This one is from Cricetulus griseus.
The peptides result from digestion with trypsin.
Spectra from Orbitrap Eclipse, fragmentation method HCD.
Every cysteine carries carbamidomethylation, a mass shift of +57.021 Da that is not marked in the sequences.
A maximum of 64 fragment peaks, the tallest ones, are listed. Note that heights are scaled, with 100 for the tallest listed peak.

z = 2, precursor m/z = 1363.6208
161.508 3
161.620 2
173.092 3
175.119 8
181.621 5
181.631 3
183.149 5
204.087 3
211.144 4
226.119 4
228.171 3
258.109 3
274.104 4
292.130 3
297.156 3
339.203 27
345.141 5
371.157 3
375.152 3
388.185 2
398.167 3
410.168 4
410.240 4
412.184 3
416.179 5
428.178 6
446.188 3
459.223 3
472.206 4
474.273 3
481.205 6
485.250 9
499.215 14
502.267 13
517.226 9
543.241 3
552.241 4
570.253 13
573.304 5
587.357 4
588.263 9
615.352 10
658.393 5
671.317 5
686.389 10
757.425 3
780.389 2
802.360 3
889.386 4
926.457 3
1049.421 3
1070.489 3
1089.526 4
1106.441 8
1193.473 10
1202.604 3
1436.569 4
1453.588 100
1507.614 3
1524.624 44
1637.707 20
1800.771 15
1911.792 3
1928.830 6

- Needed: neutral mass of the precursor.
  2725.227 Da, i.e. (m/z − 1.00728) × 2.

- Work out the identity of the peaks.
  y1 at 175.119, y3 at 485.250, y5 at 671.317, y6 at 802.360, y7 at 889.386, y8 at 1049.421, y9 at 1106.441, y10 at 1193.473, y12 at 1453.588, y13 at 1524.624, y14 at 1637.707, y15 at 1800.771, y16 at 1928.830, b2 at 173.092, b5 at 446.188, b6 at 517.226, b7 at 588.263, b10 at 926.457, b11 at 1089.526, b12 at 1202.604, y12-NH3 at 1436.569, y16-NH3 at 1911.792, b3-H2O at 226.119, b5-H2O at 428.178, b6-H2O at 499.215, b7-H2O at 570.253, b9-H2O at 780.389, int. PL-CO at 183.149, int. PL at 211.144, int. DAA at 258.109, int. ASD at 274.104, int. QY at 292.130, int. PLQ at 339.203, int. ASDA at 345.141, int. TASD at 375.152, int. APLQ at 410.240, int. PLQY at 502.267, int. PLQYL at 615.352, int. PLQYLA at 686.389

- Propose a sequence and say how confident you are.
  ATASDAAPLQYLAPYSGCSMGEYFR (confident)

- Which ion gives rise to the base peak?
  At m/z 1453.588 the ion is y12, which denotes the last 12 residues (PYSGCSMGEYFR), charge 1+.

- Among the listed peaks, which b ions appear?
  b2, b5, b6, b7, b10, b11 and b12.

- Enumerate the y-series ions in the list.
  y1, y3, y5, y6, y7, y8, y9, y10, y12, y13, y14, y15 and y16.